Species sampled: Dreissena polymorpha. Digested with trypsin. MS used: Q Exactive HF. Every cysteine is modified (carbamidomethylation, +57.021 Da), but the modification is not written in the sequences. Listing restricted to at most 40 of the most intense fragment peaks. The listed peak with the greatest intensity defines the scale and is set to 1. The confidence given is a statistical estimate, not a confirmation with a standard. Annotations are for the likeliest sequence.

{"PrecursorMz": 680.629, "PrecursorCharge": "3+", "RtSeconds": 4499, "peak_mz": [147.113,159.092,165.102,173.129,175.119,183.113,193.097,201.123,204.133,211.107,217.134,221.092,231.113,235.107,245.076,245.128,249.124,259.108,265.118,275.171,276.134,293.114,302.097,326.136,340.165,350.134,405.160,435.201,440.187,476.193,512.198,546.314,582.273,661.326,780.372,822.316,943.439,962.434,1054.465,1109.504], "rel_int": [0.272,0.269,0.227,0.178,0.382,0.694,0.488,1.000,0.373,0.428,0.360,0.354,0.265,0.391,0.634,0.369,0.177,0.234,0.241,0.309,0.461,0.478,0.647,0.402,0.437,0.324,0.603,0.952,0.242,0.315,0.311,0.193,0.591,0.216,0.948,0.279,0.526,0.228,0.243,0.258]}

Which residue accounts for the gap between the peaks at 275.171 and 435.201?
Taking the difference yields 160.030, in agreement with cysteine (C) with carbamidomethylation, residue mass 160.031.

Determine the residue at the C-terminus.
K, that is, lysine.

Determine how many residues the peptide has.
Residue count: 17.

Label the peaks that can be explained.
147.113 y1
193.097 internal GY-CO
201.123 a2
204.133 y2
211.107 b2-H2O
217.134 internal PF-CO
221.092 internal GY
245.076 internal DE
245.128 internal PF
265.118 internal YT
275.171 y3
276.134 internal FQ
293.114 internal YE
302.097 internal DEG
326.136 b3-H2O
340.165 y6 2+
350.134 internal EGY
405.160 internal PFC
435.201 y4
476.193 internal PFCA
512.198 b5-H2O
582.273 y5
780.372 y7
822.316 b7
943.439 y8
1054.465 y9-NH3

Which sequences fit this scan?
EVDEGYEFQYTPFCAGK, probability 0.99

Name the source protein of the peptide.
Filamin-A (DPMN_032751, A0A9D4RKE0), residues 685 to 701.